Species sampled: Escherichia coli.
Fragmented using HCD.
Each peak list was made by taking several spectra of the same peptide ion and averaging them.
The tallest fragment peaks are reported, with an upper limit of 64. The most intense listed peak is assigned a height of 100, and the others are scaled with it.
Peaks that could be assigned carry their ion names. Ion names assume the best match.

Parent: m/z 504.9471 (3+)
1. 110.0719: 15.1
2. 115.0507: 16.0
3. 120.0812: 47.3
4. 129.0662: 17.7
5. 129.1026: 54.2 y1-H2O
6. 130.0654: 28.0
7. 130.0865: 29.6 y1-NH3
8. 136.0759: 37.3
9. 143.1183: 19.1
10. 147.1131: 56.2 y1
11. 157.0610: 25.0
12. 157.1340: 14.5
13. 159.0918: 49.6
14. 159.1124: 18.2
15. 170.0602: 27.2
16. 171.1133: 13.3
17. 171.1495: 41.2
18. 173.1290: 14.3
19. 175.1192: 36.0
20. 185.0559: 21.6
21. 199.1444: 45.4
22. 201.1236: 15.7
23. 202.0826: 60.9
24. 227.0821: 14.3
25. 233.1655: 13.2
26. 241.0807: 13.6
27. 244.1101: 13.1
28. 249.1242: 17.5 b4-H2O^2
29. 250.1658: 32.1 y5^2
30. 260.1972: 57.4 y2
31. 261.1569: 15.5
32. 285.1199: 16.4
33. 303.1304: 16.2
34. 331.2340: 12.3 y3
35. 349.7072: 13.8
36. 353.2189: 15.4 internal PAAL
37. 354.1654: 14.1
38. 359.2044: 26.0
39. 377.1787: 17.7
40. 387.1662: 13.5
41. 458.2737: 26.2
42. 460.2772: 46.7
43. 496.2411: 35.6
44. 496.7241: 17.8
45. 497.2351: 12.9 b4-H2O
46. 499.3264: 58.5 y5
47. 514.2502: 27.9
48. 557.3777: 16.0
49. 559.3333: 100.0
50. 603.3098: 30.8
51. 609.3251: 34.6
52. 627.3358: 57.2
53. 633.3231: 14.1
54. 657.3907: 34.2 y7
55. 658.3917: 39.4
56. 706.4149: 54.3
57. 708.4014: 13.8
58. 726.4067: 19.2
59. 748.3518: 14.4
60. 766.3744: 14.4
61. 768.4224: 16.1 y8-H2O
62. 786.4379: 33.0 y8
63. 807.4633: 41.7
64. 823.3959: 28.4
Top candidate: EAK[Propionamide]DLVESAPAALK
P(correct): 90%
PTMs: propionamide on K3
Elemental formula: C66H113N17O23
Theoretical neutral mass: 1511.8195 Da
Protein match: Large ribosomal subunit protein bL12 (rplL, P0A7K2)
Position in protein: 83-96
Organism: Escherichia coli